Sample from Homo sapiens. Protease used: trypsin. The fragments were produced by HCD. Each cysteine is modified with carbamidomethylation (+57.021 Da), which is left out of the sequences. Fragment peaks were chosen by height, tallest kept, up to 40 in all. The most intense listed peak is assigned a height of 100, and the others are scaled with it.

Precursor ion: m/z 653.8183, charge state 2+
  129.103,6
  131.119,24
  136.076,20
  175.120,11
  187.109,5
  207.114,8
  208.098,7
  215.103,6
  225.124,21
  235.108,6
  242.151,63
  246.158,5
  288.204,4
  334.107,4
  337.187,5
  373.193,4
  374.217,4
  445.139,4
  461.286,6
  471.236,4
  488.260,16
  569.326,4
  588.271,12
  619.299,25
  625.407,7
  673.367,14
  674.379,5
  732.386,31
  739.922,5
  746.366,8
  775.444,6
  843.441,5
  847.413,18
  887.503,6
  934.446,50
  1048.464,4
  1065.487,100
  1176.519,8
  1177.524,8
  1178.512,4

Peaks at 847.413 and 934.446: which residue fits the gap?
The peaks are 87.033 apart, matching serine (S) with residue mass 87.032.

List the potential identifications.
{"IQMSN[Deamidated]LMNQAR": 0.99}

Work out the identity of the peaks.
y1 = 175.120; y2 = 246.158; y3 = 374.217; y4 = 488.260; y5 = 619.299; y6 = 732.386; y7 = 847.413; y8 = 934.446; y9 = 1065.487; b2 = 242.151; b3 = 373.193; y4-NH3 = 471.236; y9-NH3 = 1048.464; y10-NH3 = 1176.519; y10-H2O^2+ = 588.271; b2-NH3 = 225.124; MSN[Deamidated] internal = 334.107; y10-NH3 iso1 = 1177.524

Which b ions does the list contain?
b2 and b3.

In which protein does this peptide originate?
V-type proton ATPase subunit E 1 (ATP6V1E1, P36543), residues 70 to 80.

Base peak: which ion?
m/z 1065.487 is y9: the last 9 residues (MSNLMNQAR), charge 1+.